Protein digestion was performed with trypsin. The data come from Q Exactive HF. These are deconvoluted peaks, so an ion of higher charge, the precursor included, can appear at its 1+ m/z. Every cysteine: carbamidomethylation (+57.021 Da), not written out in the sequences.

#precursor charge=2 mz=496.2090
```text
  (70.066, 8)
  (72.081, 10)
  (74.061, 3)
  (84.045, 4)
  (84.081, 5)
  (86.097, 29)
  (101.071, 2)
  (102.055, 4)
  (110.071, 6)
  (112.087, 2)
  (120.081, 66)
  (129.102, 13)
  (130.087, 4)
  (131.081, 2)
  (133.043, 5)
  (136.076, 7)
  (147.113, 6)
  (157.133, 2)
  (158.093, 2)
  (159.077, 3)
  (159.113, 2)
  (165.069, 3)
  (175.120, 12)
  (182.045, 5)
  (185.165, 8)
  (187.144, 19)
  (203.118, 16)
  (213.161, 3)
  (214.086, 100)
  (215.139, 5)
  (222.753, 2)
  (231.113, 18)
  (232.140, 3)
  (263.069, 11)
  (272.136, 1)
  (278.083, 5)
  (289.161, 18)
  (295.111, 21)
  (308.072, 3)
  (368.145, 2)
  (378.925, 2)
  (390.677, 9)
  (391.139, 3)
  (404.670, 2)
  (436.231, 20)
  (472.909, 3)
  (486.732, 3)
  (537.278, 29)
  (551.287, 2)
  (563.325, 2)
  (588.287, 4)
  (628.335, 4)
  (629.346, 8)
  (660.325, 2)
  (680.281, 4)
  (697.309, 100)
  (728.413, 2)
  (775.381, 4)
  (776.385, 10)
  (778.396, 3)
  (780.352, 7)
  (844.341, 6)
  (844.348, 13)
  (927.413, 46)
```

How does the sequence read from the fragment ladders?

The precursor m/z of 496.2090 at charge 2+ translates to a neutral mass of 990.403 Da.

Reading the y ions from the C-terminus, with water plus a proton (19.018) as the start:
y1 175.120: +156.102 = R
y2 232.140: +57.020 = G
y3 289.161: +57.021 = G
y4 436.231: +147.070 = F
y5 537.278: +101.047 = T
y6 697.309: +160.031 = C(+57.02)
y7 844.341: +147.032 = M(+15.99)
How far from the last y ion to MH+? 147.07 = F

Calculated mass 990.405 Da; matched peptide FM[Oxidation]CTFGGR.

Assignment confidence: 0.99
Peak labels: 697.309 y6; 120.081 immonium F; 537.278 y5; 295.111 b2; 436.231 y4; 231.113 b2-CH4SO; 289.161 y3; 175.120 y1; 844.341 y7; 133.043 immonium C(cam); 680.281 y6-NH3; 74.061 immonium T; 232.140 y2; 158.093 y1-NH3; 112.087 immonium R-NH3; 272.136 y3-NH3